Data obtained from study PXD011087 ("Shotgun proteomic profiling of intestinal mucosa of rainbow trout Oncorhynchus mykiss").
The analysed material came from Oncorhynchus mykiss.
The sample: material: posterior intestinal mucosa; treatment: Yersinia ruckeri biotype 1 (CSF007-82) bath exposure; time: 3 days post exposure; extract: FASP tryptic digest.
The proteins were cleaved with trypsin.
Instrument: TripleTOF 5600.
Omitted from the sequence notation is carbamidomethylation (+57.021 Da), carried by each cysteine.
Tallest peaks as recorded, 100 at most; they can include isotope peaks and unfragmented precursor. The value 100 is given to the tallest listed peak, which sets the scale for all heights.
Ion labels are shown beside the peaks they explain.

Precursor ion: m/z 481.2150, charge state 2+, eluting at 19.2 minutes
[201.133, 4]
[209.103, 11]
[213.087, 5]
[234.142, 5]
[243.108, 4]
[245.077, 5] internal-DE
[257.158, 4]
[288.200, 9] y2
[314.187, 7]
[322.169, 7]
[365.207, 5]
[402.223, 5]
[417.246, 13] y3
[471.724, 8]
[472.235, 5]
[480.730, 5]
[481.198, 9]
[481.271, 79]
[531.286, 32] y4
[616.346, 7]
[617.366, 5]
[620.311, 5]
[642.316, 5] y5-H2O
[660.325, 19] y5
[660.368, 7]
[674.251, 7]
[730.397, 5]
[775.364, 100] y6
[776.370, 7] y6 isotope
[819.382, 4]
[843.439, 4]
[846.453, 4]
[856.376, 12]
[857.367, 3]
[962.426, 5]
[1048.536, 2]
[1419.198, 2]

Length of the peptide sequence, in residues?
Residue count: 8.

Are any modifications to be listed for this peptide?
Negative.

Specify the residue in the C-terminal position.
Arginine, i.e. R.

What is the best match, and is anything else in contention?
DADENELR (confidence 99%)

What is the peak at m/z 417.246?
Identity of m/z 417.246: y3 - the last 3 residues (ELR), charge 1+.

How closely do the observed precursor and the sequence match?
The calculated m/z comes out at 481.2147, for an error of +0.6 ppm.

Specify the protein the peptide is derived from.
Collagen type VI alpha 6 chain (A0A8C7NLH4), residues 314 to 321 (not unique: other genes encoding it, 6).